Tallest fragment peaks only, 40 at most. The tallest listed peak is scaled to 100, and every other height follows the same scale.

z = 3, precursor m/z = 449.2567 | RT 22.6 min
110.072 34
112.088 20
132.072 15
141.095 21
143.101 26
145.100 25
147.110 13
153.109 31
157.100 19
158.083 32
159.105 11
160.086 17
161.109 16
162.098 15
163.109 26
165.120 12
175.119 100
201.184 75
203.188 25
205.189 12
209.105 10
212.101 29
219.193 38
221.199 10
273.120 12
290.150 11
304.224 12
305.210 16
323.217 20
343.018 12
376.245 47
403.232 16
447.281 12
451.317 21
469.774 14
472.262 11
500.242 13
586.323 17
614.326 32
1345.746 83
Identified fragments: 175.12 [y1 +R], 290.15 [y2 +D], 403.23 [y3 +I], 614.33 [y5 +PN], 376.25 [b1 +(+304.21)-A], 447.28 [b2 +A], 472.26 [b6^2], 586.32 [b8^2 +ID], 273.12 [y2-17], 500.24 [y4-17], 1345.75 [p], 112.09 [immonium R-17]
Putative IDs: {"(+304.21)-AAREPNIDR": 0.99}
Elemental formula: C49[13C]7H96N19[15N]O18; Backbone bonds with an ion: 6 of 8; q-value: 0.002; From protein: Eukaryotic translation initiation factor 4B (EIF4B, P23588); Species: Homo sapiens; Order taken from the database: R3-E4, P5-N6

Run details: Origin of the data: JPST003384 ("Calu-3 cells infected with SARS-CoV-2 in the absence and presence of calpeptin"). The analysed material came from Homo sapiens. Proteins were proteolysed with trypsin. Acquired on TripleTOF 5600.